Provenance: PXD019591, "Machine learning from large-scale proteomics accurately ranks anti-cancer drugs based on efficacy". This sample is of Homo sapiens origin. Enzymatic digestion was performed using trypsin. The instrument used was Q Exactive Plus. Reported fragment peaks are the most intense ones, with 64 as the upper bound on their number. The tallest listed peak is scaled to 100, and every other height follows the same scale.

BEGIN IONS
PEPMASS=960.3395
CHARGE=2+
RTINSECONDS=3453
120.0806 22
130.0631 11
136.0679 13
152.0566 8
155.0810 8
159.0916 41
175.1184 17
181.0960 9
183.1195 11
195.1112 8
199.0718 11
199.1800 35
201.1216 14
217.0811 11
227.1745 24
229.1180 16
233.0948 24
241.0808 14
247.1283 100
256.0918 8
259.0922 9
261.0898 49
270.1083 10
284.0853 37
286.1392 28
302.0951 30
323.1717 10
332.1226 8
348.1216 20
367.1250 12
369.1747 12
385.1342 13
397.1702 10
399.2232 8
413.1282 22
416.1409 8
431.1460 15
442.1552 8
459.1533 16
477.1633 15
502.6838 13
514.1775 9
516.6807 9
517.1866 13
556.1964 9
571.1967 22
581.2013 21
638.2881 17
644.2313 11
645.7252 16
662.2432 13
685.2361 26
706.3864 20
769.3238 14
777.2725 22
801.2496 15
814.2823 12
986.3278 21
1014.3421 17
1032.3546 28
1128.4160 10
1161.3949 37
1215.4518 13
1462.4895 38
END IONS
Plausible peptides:
#1 MESEGGADDS(+79.97)AEEGDLLD (confidence 0.99)
Calculated monoisotopic mass: 1918.6663 Da
Error: -1.0 ppm
Explained intensity: 39%
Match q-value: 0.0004
Observed mass: 1918.664 Da
Peptide ends: one end was not made by the enzyme
Peak identities:
229.1180	y2-H2O
233.0948	a2
247.1283	y2
261.0898	b2
286.1392	internal GDL
302.0951	internal ADD
348.1216	b3
399.2232	internal GDLL
459.1533	b4-H2O
477.1633	b4
644.2313	b7-H2O
662.2432	b7
777.2725	b8
1032.3546	b11-H3PO4
1161.3949	b12-H3PO4
1462.4895	b15-H3PO4